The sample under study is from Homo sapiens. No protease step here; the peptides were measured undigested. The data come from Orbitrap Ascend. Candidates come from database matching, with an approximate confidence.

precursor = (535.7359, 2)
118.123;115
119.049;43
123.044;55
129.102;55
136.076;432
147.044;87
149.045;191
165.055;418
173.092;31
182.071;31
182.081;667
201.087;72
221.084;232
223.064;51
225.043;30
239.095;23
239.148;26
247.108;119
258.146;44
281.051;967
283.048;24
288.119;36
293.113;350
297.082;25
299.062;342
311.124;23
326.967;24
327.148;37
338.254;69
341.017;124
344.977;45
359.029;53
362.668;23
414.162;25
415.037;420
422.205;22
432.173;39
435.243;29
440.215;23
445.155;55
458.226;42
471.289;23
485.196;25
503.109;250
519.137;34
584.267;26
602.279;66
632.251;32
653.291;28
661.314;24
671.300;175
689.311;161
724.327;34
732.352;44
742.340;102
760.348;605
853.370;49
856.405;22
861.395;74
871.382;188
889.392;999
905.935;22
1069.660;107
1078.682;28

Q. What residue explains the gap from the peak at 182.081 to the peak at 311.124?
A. The gap is 129.043, which matches glutamate (E), residue mass 129.043.

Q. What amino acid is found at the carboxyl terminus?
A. Y, that is, tyrosine.

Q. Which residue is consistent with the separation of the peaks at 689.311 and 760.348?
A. Subtraction gives 71.037, which matches the residue mass of alanine (A) (71.037).

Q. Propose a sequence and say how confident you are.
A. KEAEGSSAEY, very strong

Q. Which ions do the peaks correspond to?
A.
y1	182.081
y2	311.124
b2	258.146
b4	458.226
b6	602.279
b7	689.311
b8	760.348
b9	889.392
y2-H2O	293.113
b4-H2O	440.215
b6-H2O	584.267
b7-H2O	671.300
b8-H2O	742.340
b9-H2O	871.382
a7	661.314
a8	732.352
a9	861.395
int. EA-CO	173.092
int. EA	201.087
int. SAE	288.119
Imm-Y	136.076